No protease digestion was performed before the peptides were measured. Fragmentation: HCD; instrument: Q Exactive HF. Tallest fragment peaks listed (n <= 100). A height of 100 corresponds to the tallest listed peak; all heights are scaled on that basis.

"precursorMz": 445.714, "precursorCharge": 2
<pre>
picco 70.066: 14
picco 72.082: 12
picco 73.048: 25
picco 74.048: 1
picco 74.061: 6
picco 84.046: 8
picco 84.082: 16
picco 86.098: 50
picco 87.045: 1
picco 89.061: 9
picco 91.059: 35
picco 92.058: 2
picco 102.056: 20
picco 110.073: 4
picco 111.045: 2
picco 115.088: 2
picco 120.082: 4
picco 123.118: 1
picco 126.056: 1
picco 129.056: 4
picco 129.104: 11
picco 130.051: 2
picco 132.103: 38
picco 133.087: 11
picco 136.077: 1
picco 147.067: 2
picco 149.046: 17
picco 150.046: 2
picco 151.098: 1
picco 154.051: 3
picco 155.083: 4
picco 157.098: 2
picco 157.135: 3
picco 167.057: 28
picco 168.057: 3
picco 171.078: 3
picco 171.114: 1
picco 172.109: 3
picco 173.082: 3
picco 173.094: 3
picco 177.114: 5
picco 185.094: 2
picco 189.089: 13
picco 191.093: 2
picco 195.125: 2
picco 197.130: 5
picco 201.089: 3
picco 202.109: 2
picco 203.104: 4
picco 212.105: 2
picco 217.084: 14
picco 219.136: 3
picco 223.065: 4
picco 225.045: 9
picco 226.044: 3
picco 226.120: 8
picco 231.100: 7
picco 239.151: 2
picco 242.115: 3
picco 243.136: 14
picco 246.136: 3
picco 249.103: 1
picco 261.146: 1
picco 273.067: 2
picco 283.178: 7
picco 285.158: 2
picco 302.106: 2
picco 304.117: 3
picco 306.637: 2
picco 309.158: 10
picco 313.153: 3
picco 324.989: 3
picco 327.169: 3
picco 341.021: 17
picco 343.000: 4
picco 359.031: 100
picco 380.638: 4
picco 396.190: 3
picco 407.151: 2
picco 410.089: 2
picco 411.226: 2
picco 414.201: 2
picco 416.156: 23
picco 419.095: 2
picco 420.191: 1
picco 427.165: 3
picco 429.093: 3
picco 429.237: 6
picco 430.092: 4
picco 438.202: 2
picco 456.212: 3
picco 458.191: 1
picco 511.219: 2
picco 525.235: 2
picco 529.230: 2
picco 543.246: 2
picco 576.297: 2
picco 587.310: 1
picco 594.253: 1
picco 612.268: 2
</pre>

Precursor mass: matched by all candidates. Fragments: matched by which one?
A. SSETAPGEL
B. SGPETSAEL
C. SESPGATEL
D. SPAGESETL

Pick C, SESPGATEL.

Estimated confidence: secure
Matched peaks: 70.066 is imm P, 74.061 is imm T, 84.046 is imm E-H2O, 86.098 is imm L/I, 102.056 is imm E, 132.103 is y(1), 189.089 is a(2), 217.084 is b(2), 226.120 is int(PGA), 242.115 is int(SPG), 243.136 is y(2)-H2O, 261.146 is y(2), 304.117 is b(3), 313.153 is int(SPGA), 327.169 is int(PGAT), 456.212 is int(PGATE), 458.191 is b(5), 511.219 is b(6)-H2O, 529.230 is b(6), 587.310 is y(6), 612.268 is b(7)-H2O